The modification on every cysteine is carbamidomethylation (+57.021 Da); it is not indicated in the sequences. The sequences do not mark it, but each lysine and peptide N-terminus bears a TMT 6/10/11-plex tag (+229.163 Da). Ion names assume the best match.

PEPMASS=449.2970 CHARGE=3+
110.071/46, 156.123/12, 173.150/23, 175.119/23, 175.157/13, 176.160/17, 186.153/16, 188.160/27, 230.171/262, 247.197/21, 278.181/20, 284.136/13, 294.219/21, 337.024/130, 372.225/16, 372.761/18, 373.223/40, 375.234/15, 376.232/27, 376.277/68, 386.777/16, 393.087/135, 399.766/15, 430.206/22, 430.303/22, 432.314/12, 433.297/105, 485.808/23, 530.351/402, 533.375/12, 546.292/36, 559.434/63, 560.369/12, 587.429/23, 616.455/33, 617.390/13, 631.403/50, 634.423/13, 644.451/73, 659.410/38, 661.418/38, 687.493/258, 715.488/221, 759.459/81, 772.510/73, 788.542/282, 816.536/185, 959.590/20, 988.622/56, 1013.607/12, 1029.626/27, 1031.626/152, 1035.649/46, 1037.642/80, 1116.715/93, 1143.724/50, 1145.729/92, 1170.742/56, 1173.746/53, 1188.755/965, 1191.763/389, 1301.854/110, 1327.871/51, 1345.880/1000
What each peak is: 376.28 y1 +K, 433.30 y2 +G, 530.35 y3 +P, 631.40 y4 +T, 759.46 y6 +GA, 587.43 b1 +K, 294.22 b1²⁺, 644.45 b2 +G, 715.49 b3 +A, 816.54 b4 +T, 485.81 b6²⁺ +PG, 399.77 b4-H2O²⁺, 559.43 a1, 616.46 a2, 687.49 a3, 788.54 a4, 1345.88 parent, 230.17 whole tag
ID: KGATPGK - 0.99
Chemical formula: C52[13C]12H111N12[15N]3O15
Intensity explained: 50%
Bonds covered: 6 of 6
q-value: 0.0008
From protein: Nucleolin (NCL, P19338)
Location: 110-116
Taxon: Homo sapiens
Measured neutral mass: 1344.869 Da

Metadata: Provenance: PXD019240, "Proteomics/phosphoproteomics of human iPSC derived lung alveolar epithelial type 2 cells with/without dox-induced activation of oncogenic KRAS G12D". Sample origin: Homo sapiens. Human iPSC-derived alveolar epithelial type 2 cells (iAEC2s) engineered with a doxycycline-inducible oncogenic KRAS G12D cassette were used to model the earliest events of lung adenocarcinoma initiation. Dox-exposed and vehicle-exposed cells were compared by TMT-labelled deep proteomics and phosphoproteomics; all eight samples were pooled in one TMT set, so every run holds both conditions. Recorded for this sample: strain: iPSC line with NKX2-1 GFP and SFTPC tdTomato reporters; material: iPSC-derived alveolar epithelial type 2 cells; genotype: doxycycline-inducible KRAS G12D in AAVS1; extract: whole proteome; tmt mix: doxycycline vs vehicle. Digestion protease: trypsin. For these measurements the instrument was Q Exactive HF-X. These are deconvoluted peaks, so an ion of higher charge, the precursor included, can appear at its 1+ m/z.